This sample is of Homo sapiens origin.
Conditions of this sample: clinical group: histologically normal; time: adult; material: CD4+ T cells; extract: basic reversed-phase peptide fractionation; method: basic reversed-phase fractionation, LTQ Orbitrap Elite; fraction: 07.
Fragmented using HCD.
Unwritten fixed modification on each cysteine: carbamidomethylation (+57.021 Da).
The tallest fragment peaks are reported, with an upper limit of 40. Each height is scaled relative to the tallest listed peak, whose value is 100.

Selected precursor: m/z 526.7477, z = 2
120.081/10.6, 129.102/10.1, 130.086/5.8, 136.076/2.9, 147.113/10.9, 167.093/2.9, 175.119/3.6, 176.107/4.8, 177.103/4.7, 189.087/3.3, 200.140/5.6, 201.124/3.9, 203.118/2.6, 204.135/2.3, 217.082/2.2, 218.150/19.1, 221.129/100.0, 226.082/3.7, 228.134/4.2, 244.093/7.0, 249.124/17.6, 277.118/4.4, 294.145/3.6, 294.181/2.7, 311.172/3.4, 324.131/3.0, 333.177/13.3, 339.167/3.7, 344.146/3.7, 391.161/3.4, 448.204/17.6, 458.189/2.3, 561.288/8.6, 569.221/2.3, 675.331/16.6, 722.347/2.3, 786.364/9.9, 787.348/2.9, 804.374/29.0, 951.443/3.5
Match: TFENIDDAK, 0.99
Mods: none
Theoretical neutral mass: 1051.4822 Da
Precursor mass error: -1.3 ppm
Source protein: Cold-inducible RNA-binding protein (CIRBP, Q14011)
Observed mass: 1051.481 Da
Peak assignments: imm(F) = 120.081 | y1-H2O = 129.102 | y1-NH3 = 130.086 | y1 = 147.113 | y2-H2O = 200.140 | y2-NH3 = 201.124 | y2 = 218.150 | a2 = 221.129 | int(EN-H2O) = 226.082 | int(NI) = 228.134 | int(EN) = 244.093 | b2 = 249.124 | int(FE) = 277.118 | y3 = 333.177 | int(IDD) = 344.146 | int(FEN) = 391.161 | y4 = 448.204 | int(NIDD) = 458.189 | y5 = 561.288 | y6 = 675.331 | y7-H2O = 786.364 | y7-NH3 = 787.348 | y7 = 804.374 | y8 = 951.443